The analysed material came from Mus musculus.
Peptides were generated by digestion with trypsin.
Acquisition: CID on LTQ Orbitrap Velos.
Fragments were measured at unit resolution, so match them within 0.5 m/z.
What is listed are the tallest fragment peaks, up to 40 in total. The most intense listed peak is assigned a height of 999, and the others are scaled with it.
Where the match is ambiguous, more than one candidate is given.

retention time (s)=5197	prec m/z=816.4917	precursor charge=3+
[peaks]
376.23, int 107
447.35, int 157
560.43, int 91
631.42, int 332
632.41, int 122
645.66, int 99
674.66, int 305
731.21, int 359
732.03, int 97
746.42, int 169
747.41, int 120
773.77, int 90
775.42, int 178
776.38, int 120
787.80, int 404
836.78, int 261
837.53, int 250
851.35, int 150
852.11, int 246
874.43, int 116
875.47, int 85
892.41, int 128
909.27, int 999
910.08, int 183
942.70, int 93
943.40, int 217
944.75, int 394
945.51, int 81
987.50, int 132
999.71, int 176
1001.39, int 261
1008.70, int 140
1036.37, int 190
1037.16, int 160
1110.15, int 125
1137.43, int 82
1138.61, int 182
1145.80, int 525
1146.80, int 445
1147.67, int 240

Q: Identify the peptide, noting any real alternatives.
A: [TMT6plex]-FLQENK[TMT6plex]ELLQDALAK[TMT6plex]
Estimated confidence: firm, 99%

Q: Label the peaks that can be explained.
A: 909.27: b11²⁺ | 787.80: b9²⁺ | 944.75: b12²⁺ | 731.21: b8²⁺ | 631.42: y4 | 674.66: b7²⁺ | 1001.39: b13²⁺ | 1036.37: y14²⁺ | 746.42: y5 | 447.35: y2 | 851.35: y11²⁺ or b10²⁺ | 987.50: y7 | 632.41: y4 isotope | 874.43: y6 | 376.23: y1 | 560.43: y3

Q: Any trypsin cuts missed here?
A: Missed cleavages: 1; C-terminal to K6.